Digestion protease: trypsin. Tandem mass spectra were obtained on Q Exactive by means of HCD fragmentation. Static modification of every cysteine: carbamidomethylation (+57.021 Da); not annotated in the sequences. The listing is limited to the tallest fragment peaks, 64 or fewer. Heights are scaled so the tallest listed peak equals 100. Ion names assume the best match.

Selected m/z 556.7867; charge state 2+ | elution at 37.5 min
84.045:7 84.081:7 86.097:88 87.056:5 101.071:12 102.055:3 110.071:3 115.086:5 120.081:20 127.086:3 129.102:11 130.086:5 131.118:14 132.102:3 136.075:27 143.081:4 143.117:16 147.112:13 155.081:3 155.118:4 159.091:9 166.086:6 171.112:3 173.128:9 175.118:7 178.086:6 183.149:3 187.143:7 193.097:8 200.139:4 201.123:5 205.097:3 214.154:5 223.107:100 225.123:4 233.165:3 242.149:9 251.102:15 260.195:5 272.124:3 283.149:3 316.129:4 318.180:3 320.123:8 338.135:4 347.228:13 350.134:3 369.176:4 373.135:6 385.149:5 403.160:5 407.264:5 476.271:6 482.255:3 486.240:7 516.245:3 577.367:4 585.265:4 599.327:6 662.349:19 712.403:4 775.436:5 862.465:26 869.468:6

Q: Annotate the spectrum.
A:
mz,ion
147.112,y1
260.195,y2
347.228,y3
476.271,y4
662.349,y5
775.436,y6
862.465,y7
251.102,b2
338.135,b3
129.102,y1-H2O
130.086,y1-NH3
320.123,b3-H2O
223.107,a2
173.128,internal SI-CO
201.123,internal SI
316.129,internal WE
385.149,internal WES-H2O
403.160,internal WES
516.245,internal SIWE
84.045,immonium E-H2O
84.081,immonium K-NH3
86.097,immonium L/I
102.055,immonium E
136.075,immonium Y
159.091,immonium W

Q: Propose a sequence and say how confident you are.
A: SYSIWESIK (confidence 99%)

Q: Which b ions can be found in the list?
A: b2 and b3.

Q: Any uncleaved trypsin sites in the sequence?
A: No, none.

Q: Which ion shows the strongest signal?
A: m/z 223.107: a2, the first 2 residues (SY), charge 1+, minus CO.

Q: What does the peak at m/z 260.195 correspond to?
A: The peak at m/z 260.195 is assigned to y2, which represents the last 2 residues (IK), charge 1+.